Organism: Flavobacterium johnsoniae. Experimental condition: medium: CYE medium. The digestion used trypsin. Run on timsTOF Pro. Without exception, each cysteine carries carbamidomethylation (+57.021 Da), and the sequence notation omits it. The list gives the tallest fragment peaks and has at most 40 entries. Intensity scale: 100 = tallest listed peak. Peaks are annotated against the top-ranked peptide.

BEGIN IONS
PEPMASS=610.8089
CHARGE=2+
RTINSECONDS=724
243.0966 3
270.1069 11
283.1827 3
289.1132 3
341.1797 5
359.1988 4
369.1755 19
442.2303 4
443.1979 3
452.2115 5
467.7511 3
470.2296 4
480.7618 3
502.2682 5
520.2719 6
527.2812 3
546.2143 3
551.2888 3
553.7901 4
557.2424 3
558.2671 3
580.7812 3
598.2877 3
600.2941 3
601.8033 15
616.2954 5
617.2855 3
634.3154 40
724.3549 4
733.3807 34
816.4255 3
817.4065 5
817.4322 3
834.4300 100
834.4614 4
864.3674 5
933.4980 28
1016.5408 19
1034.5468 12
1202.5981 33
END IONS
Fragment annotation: 520.2719 [y5]; 634.3154 [y6 +N]; 733.3807 [y7 +V]; 834.4300 [y8 +T]; 933.4980 [y9 +V]; 1034.5468 [y10 +T]; 617.2855 [y6-NH3]; 816.4255 [y8-H2O]; 817.4065 [y8-NH3]; 1016.5408 [y10-H2O]; 270.1069 [b3-H2O]; 369.1755 [b4-H2O]; 601.8033 [p-H2O(2+)]; 817.4322 [y8-H2O M+1]
Call: DATVTVNGSTQK (0.99)
Formula: C49H85N15O21
Bonds covered: 6 of 11
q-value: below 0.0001
Residues whose order the peaks leave open: D1-A2, G8-K12